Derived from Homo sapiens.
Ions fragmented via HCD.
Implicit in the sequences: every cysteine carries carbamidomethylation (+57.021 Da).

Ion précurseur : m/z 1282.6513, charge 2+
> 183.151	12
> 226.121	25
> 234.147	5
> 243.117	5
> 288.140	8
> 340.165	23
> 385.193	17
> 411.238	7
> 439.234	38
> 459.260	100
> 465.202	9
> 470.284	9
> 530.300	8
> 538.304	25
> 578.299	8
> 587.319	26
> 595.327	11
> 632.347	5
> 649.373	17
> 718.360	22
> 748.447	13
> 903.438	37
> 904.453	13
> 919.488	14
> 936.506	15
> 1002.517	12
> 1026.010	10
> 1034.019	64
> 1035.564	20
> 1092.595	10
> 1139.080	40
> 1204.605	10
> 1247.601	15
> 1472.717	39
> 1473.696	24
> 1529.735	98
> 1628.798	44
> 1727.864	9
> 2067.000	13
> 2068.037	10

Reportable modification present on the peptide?
No, nothing to report.

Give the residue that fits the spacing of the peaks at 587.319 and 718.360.
Observed difference: 131.041. Matching residue: methionine (M). Residue mass: 131.040.

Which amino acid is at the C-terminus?
K = lysine.

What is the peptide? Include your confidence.
GVMPLPQNVVGPQGGMVGQMGAPQSK
Match confidence: secure, 99%
Could also be: n/a

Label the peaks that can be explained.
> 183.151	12 ?
> 226.121	25 int PQ
> 234.147	5 y2
> 243.117	5 ?
> 288.140	8 b3
> 340.165	23 int PQN
> 385.193	17 b4
> 411.238	7 ?
> 439.234	38 int PQNV
> 459.260	100 y4
> 465.202	9 ?
> 470.284	9 ?
> 530.300	8 y5
> 538.304	25 int PQNVV
> 578.299	8 ?
> 587.319	26 y6
> 595.327	11 b6
> 632.347	5 ?
> 649.373	17 int PLPQNV
> 718.360	22 y7
> 748.447	13 ?
> 903.438	37 y9
> 904.453	13 ?
> 919.488	14 b9-NH3
> 936.506	15 b9
> 1002.517	12 y10
> 1026.010	10 ?
> 1034.019	64 y21²⁺
> 1035.564	20 b10
> 1092.595	10 b11
> 1139.080	40 y23²⁺
> 1204.605	10 y24²⁺
> 1247.601	15 y13
> 1472.717	39 y15
> 1473.696	24 ?
> 1529.735	98 y16
> 1628.798	44 y17
> 1727.864	9 y18
> 2067.000	13 y21
> 2068.037	10 ?

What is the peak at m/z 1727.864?
The peak at m/z 1727.864 belongs to y18, i.e. the last 18 residues (VVGPQGGMVGQMGAPQSK), charge 1+.